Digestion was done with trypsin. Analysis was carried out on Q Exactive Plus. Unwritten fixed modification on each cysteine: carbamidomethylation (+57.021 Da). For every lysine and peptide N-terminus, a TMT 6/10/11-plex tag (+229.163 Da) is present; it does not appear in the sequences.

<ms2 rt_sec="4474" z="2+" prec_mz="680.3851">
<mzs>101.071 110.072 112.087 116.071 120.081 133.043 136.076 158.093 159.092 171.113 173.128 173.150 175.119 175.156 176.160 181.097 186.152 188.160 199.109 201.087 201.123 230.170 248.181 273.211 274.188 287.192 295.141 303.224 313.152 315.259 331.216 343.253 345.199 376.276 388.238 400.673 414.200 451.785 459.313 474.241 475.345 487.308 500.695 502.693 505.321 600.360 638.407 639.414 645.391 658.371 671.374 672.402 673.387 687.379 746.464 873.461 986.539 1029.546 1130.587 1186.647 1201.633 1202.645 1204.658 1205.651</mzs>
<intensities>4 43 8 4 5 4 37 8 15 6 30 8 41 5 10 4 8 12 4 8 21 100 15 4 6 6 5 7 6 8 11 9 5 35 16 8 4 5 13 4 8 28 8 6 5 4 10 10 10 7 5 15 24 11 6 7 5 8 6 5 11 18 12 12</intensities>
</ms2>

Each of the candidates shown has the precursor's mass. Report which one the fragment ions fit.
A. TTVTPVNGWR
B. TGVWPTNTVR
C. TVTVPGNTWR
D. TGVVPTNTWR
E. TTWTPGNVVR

B, TGVWPTNTVR. b and y ions matched in the spectrum: 3 for A, 9 for B, 3 for C, 6 for D and 6 for E.

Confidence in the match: 99%
Ions assigned:
112.087	R-NH3 immonium
158.093	y1-NH3
159.092	W immonium
175.119	y1
230.170	intact tag
274.188	y2
295.141	int PTN-H2O
303.224	a1
313.152	int PTN
331.216	b1
388.238	b2
414.200	int PTNT
459.313	a3
487.308	b3
645.391	a4
671.374	parent-H2O^2+
673.387	b4
687.379	y6
873.461	y7
1029.546	y9